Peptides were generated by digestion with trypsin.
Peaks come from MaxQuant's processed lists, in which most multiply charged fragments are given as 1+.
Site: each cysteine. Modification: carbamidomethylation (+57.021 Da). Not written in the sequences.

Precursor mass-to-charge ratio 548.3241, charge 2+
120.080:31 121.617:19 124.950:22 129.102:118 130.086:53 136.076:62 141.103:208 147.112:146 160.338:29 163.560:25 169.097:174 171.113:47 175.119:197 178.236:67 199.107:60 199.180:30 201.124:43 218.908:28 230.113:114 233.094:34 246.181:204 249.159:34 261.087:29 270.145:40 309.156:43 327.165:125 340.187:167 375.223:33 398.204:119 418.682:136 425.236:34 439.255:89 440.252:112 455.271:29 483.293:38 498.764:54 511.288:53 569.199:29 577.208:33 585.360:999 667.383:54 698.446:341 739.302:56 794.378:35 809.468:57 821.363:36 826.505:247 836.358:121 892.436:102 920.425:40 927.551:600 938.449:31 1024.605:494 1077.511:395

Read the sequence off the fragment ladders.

At charge 2+, a precursor m/z of 548.3241 gives a neutral mass of 1094.634 Da.

y-ion ladder, read starting at the C-terminus, from H2O plus a proton (19.018):
y1 147.112: +128.094 = K
y2 246.181: +99.069 = V
y3 375.223: +129.042 = E
y5 585.360: +210.137 = a gap, perhaps L/I + P
y6 698.446: +113.086 = L/I
y7 826.505: +128.059 = Q
y8 927.551: +101.046 = T
y9 1024.605: +97.054 = P
From the final y ion to the whole peptide (MH+): 71.04 = A

b ions in order from the N-terminus, measured from a proton (1.007):
b2 169.097: +168.090 = a gap, perhaps A + P
b3 270.145: +101.048 = T
b4 398.204: +128.059 = Q
b5 511.288: +113.084 = L/I

These singly charged ions give only part of the sequence: APTQL<210.137>EVK. L stands for leucine or isoleucine, which have the same mass.

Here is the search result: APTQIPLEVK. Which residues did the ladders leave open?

- PL: calculated 210.137, observed 210.137
Whole peptide: calculated 1094.634 Da, measured 1094.634.

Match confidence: 0.99
Fragment matches:
m/z 129.102: y1-H2O
m/z 130.086: y1-NH3
m/z 141.103: a2
m/z 147.112: y1
m/z 169.097: b2
m/z 171.113: internal-PT-CO
m/z 199.107: internal-PT
m/z 230.113: internal-TQ
m/z 246.181: y2
m/z 270.145: b3
m/z 309.156: internal-PTQ-H2O
m/z 327.165: internal-PTQ
m/z 340.187: internal-PLE
m/z 375.223: y3
m/z 398.204: b4
m/z 439.255: internal-PLEV
m/z 440.252: internal-PTQI
m/z 455.271: y8-H2O 2+
m/z 483.293: a5
m/z 511.288: b5
m/z 585.360: y5
m/z 698.446: y6
m/z 826.505: y7
m/z 927.551: y8
m/z 1024.605: y9